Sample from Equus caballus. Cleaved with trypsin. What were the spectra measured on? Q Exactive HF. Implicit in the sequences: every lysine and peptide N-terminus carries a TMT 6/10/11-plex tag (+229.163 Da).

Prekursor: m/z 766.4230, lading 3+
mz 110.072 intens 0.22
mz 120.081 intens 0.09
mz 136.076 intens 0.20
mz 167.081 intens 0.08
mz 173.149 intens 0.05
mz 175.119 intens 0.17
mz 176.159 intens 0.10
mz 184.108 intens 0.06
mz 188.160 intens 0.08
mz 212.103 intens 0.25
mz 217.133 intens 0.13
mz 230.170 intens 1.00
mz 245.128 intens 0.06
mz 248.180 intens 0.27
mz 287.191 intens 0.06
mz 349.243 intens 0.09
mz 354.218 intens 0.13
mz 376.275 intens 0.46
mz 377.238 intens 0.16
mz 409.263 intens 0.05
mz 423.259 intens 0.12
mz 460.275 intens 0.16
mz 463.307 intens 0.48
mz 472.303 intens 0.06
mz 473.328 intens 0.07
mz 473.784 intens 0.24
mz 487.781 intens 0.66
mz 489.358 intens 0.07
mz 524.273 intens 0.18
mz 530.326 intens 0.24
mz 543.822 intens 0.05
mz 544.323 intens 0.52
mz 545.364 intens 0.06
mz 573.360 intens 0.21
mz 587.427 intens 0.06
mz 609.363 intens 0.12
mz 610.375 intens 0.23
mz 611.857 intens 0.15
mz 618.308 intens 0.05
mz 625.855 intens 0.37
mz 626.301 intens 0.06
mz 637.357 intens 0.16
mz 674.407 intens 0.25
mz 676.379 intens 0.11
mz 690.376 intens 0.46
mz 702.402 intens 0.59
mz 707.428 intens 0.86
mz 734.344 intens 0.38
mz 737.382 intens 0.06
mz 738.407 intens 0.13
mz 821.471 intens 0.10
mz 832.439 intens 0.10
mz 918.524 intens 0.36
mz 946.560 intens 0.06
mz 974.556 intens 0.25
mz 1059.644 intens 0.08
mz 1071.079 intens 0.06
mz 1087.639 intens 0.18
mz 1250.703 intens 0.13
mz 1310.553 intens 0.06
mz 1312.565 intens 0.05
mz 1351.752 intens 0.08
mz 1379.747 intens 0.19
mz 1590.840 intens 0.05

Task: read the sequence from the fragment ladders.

Precursor m/z 766.4230, charge 3+, neutral mass 2296.247 Da.

The y series goes from the C-terminus, and its starting value is water plus a proton (19.018):
y1 376.275: +357.257 = K(+229.16)
y2 463.307: +87.032 = S
y3 610.375: +147.068 = F
y4 707.428: +97.053 = P
y5 821.471: +114.043 = N
y6 918.524: +97.053 = P
Going from the last y ion to the whole peptide (MH+): 1378.73 = an unresolved gap

Here is the b series, read from the N-terminus and starting from a proton (1.007):
b1 587.427: +586.420 = K(+229.16) with the terminal +229.16
b 974.556: +387.129 = an unresolved gap
b 1087.639: +113.083 = L/I
b 1250.703: +163.064 = Y
b 1379.747: +129.044 = E
b 1590.840: +211.093 = a gap, perhaps N + P

Together the steps give K[387.129 Da]LYEPNPFSK, with each open stretch written as its mass. Any L could be I.

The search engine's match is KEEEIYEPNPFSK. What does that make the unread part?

387.129 = EEE (calculated 387.128)
Calculated mass 2296.256 Da; observed 2296.247 Da.

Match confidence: near certain
Ions assigned: y1 = 376.275, y2 = 463.307, y3 = 610.375, y4 = 707.428, y4²⁺ = 354.218, y5 = 821.471, y6 = 918.524, b1 = 587.427, b3²⁺ = 423.259, b4 = 974.556, b4²⁺ = 487.781, b5 = 1087.639, b5²⁺ = 544.323, b6 = 1250.703, b6²⁺ = 625.855, b7 = 1379.747, b7²⁺ = 690.376, b9 = 1590.840, a4 = 946.560, a5 = 1059.644, a7 = 1351.752, int. PN-CO = 184.108, int. PN = 212.103, int. PF-CO = 217.133, int. PF = 245.128, Imm-F = 120.081, Imm-Y = 136.076, tag ion = 230.170